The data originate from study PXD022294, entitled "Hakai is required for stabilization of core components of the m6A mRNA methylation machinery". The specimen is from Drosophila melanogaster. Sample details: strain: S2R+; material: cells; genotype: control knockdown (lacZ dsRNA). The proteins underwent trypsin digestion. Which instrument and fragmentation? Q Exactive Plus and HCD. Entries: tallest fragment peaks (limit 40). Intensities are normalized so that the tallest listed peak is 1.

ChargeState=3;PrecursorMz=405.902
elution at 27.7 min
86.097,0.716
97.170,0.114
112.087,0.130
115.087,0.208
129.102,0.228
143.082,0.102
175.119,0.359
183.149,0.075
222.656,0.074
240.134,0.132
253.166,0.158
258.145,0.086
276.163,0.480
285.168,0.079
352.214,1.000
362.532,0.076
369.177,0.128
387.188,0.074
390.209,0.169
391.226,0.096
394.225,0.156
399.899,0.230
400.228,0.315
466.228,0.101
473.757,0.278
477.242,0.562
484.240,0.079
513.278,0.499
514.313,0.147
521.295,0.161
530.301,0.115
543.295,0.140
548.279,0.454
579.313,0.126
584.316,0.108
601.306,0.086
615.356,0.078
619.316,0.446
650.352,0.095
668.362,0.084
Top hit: LRQDATSLRR (almost certain, 99%)
Formula: C49H90N20O16
Explained intensity: 51%
Cleavages seen: 5 of 9
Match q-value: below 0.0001
Measured neutral mass: 1214.684 Da
Annotated peaks:
175.119 → y1
222.656 → y3++
352.214 → y6++
473.757 → y8++
513.278 → b4
584.316 → b5
521.295 → b9++
514.313 → y4-NH3
615.356 → y5-NH3
543.295 → y9-NH3++
253.166 → b2-NH3
399.899 → precursor-H2O+++
400.228 → precursor-NH3+++
285.168 → int(RQ)
86.097 → immonium L/I
112.087 → immonium R-NH3